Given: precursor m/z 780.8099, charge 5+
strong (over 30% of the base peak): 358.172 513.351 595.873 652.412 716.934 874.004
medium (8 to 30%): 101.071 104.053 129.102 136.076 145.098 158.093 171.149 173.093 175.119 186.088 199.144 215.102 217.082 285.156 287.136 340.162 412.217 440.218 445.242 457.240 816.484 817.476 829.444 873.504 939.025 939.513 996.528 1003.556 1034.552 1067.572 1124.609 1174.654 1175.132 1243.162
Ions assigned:
| m/z | ion |
|---|---|
| 175.119 | y1 +R |
| 513.351 | y4 +KPL |
| 595.873 | y10^2 |
| 652.412 | y11^2 +I |
| 716.934 | y12^2 +E |
| 816.484 | y14^2 +AQ |
| 873.504 | y15^2 +N |
| 939.025 | y16^2 +M |
| 1067.572 | y19^2 +EGA |
| 1174.654 | y21^2 +TL |
| 1243.162 | y22^2 +H |
| 173.093 | b2 +TA |
| 287.136 | b3 +N |
| 358.172 | b4 +A |
| 457.240 | b5 +V |
| 158.093 | y1-17 |
| 340.162 | b4-18 |
| 440.218 | b5-17 |
| 145.098 | a2 |
| 171.149 | int. VV-28 |
| 186.088 | int. AN |
| 199.144 | int. VV |
| 215.102 | int. VD |
| 285.156 | int. NAV |
| 101.071 | imm. Q |
| 104.053 | imm. M |
| 874.004 | y15^2+i |
Proposed peptide: TANAVVDENGSIMIHTLEGAMNAQEIPIRPVDKPLR
P(correct): 90%
Chemical formula: C167H279N49O54S2; Calculated monoisotopic mass: 3899.0033 Da; Precursor mass error: +2.5 ppm; Intensity explained: 78%; Backbone bonds with an ion: 15 of 35; Order not fixed by the main ion series: T1-A2, V6-I14, T16-L17, E18-A20, A23-Q24, P27-D32, K33-L35

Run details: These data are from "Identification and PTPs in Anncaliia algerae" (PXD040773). The analysed material came from Anncaliia algerae. The study sought new polar tube proteins of the microsporidian Anncaliia algerae. Polar tubes were purified from germinated spores, and their proteins were extracted in three ways (total extract, SDS extract, and sequential SDS then DTT extract) and identified by LC-MS/MS. Spores germinated 2 h at 20 °C; polar tubes sonicated and purified by centrifugation; proteins extracted (total SDS/DTT, SDS, or sequential SDS then DTT), trypsin digested; nano-LC C18, Q Exactive HF-X, data-dependent acquisition, Mascot search. Sample details: material: purified polar tubes from germinated spores; extract: sequential extract: 2.5% SDS, then 2.5% SDS with 100 mM DTT. Digested with trypsin. Fragmentation was carried out by HCD.